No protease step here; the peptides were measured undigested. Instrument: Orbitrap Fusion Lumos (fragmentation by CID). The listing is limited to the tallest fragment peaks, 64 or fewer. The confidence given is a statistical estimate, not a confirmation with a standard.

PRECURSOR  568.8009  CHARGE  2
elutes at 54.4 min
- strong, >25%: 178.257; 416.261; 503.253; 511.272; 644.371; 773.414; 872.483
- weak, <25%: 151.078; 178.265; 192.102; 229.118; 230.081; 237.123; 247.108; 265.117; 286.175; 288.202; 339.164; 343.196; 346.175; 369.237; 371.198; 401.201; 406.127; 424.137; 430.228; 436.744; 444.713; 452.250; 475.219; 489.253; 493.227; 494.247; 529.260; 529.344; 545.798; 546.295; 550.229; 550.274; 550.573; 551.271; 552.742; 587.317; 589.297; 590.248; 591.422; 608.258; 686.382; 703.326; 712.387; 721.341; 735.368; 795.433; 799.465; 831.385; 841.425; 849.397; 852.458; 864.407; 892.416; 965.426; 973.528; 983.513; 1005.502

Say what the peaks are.
288.202,y(2)
416.261,y(3)
529.344,y(4)
644.371,y(5)
773.414,y(6)
872.483,y(7)
436.744,y(7)++
973.528,y(8)
265.117,b(2)
493.227,b(4)
608.258,b(5)
721.341,b(6)
849.397,b(7)
1005.502,b(8)
503.253,b(8)++
247.108,b(2)-H2O
346.175,b(3)-H2O
475.219,b(4)-H2O
590.248,b(5)-H2O
703.326,b(6)-H2O
831.385,b(7)-H2O
494.247,b(8)-H2O++
237.123,a(2)
229.118,internal VE

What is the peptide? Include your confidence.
{"YTVEDIQRL": "99%"}